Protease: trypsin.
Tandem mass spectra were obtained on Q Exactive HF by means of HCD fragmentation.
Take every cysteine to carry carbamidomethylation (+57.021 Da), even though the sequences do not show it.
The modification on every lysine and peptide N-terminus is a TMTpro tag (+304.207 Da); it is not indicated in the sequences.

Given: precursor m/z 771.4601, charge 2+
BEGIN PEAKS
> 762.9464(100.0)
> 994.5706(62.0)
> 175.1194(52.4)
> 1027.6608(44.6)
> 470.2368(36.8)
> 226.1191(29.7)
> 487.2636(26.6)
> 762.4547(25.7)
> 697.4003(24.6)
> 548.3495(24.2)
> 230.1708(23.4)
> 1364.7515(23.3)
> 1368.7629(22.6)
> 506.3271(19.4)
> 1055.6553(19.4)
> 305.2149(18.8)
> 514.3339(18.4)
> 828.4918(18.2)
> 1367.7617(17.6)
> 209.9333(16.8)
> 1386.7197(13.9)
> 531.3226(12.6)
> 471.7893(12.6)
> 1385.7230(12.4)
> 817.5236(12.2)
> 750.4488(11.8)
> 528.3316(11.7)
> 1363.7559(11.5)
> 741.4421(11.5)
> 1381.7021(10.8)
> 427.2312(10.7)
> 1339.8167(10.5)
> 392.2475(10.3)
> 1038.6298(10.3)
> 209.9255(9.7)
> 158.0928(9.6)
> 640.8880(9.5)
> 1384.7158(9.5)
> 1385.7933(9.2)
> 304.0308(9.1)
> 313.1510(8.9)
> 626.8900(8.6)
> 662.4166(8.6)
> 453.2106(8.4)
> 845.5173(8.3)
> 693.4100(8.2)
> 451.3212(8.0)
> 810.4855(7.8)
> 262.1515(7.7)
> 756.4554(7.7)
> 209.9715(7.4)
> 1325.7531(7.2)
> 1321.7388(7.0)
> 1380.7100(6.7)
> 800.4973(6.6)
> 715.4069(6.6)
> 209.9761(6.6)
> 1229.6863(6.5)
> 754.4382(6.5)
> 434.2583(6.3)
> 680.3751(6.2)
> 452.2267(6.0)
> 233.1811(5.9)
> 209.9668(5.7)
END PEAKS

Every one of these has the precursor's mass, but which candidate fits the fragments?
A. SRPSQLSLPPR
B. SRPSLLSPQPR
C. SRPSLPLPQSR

Answer C: SRPSLPLPQSR. How many b and y ions does each candidate match? 5 for A, 7 for B and 13 for C.

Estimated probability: 99%
Assigned peaks:
* 158.0928 = y1-NH3
* 175.1194 = y1
* 226.1191 = int(PQ)
* 262.1515 = y2
* 305.2149 = tag ion
* 313.1510 = int(PQS)
* 392.2475 = b1
* 470.2368 = y4-NH3
* 471.7893 = b6^2
* 487.2636 = y4
* 528.3316 = b7^2
* 531.3226 = b2-NH3
* 548.3495 = b2
* 640.8880 = b9^2
* 680.3751 = y6-NH3
* 697.4003 = y6
* 715.4069 = b4-NH3
* 762.4547 = p-H2O^2
* 762.9464 = p-NH3^2
* 810.4855 = y7
* 817.5236 = a5
* 828.4918 = b5-NH3
* 845.5173 = b5
* 994.5706 = y9
* 1027.6608 = a7
* 1038.6298 = b7-NH3
* 1055.6553 = b7